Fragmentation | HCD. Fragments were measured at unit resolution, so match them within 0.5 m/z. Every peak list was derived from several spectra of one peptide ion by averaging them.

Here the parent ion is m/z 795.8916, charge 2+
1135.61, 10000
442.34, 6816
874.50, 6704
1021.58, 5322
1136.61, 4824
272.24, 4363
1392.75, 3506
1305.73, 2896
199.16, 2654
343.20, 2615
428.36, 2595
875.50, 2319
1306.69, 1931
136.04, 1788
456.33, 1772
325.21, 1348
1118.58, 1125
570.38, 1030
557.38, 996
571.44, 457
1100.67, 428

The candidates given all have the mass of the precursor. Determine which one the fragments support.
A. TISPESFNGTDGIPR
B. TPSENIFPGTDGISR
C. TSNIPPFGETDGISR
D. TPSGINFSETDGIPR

D; TPSGINFSETDGIPR.

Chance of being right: 99%
Ions assigned: {"y2": 272.24, "y4": 442.34, "y5": 557.38, "y8": 874.50, "y9": 1021.58, "y10": 1135.61, "y12": 1305.73, "y13": 1392.75, "b2": 199.16, "b4": 343.20, "b5": 456.33, "b6": 570.38, "y10-NH3": 1118.58, "b4-H2O": 325.21, "a5": 428.36, "b6 isotope": 571.44, "y8 isotope": 875.50, "y10 isotope": 1136.61, "y12 isotope": 1306.69}